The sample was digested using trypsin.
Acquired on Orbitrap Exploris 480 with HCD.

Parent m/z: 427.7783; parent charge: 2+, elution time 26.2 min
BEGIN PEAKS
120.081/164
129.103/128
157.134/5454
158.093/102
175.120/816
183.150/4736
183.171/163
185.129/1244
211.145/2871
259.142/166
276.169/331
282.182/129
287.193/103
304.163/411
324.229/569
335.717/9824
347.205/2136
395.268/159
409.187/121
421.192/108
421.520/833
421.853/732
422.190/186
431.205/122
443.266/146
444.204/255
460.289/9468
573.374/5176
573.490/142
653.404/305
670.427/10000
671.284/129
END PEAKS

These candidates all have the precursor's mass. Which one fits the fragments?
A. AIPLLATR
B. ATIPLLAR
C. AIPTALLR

AIPLLATR, candidate A. Matched b and y ions by option: 11 for A, 1 for B and 7 for C.

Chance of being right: 0.99
Annotated peaks: a2 at 157.13, y1-NH3 at 158.09, y1 at 175.12, int(IP-CO) at 183.15, b2 at 185.13, int(IP) at 211.15, y2-NH3 at 259.14, y2 at 276.17, b3 at 282.18, y5²⁺ at 287.19, int(IPL) at 324.23, y6²⁺ at 335.72, y3 at 347.21, b4 at 395.27, y4-NH3 at 443.27, y4 at 460.29, y5 at 573.37, y6-NH3 at 653.40, y6 at 670.43